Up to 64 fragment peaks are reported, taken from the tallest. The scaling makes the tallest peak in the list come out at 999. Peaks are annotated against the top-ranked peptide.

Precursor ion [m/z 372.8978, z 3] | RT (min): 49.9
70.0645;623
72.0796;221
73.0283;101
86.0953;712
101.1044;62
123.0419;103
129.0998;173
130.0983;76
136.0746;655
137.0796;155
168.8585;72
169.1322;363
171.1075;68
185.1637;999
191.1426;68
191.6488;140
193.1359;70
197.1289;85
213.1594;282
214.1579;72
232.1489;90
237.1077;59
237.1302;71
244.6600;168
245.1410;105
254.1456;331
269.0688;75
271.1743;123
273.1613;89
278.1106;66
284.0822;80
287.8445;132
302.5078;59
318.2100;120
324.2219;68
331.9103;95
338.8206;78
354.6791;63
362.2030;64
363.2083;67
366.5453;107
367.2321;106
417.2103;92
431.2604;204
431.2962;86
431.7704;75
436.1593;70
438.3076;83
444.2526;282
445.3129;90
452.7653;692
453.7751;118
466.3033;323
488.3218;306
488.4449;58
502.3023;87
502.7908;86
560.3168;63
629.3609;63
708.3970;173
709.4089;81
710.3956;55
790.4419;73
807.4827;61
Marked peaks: 318.2100 [y2]; 431.2962 [y3]; 488.3218 [y4]; 244.6600 [y4²⁺]; 708.3970 [y6]; 807.4827 [y7]; 452.7653 [y8²⁺]; 502.3023 [y9²⁺]; 213.1594 [b2]; 466.3033 [b5]; 629.3609 [b6]; 790.4419 [y7-NH3]; 444.2526 [y8-NH3²⁺]; 185.1637 [a2]; 438.3076 [a5]; 169.1322 [internal VP-CO]; 197.1289 [internal VP]; 278.1106 [internal GYG]; 417.2103 [internal PVGY]; 70.0645 [imm(P)]; 72.0796 [imm(V)]; 86.0953 [imm(L/I)]; 136.0746 [imm(Y)]; 137.0796 [imm(Y) isotope]
Sequence: LVPVGYGIK(carb)K - fair, 75%; or LVPVGYGIKK(carb) - speculative, 15%
Positional isomers that this scan does not fully resolve.
Measured neutral mass: 1115.672 Da

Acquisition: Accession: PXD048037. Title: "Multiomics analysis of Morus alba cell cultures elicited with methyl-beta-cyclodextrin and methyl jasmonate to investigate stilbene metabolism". The sample analysed here came from Morus alba. Conditions of this sample: material: suspension culture cells; extract: total protein, phenol extraction, tryptic digest. Proteins were subjected to digestion with trypsin. Spectra from 6550 iFunnel Q-TOF LC/MS, fragmentation method CID.